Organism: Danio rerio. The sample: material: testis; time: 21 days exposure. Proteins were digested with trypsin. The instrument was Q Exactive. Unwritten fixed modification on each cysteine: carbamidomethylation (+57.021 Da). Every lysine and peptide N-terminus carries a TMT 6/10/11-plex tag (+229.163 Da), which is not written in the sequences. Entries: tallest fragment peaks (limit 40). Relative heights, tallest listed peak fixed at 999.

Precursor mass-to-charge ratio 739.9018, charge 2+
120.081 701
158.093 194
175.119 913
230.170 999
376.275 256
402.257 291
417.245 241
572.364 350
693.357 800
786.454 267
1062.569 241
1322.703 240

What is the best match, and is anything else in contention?
ATIGVDFEIER
Reliability: firm

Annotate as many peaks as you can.
- 230.170: whole tag
- 175.119: y1
- 693.357: y5
- 120.081: imm. F
- 572.364: b4
- 402.257: b2
- 786.454: b6
- 1062.569: b8
- 417.245: y3
- 158.093: y1-NH3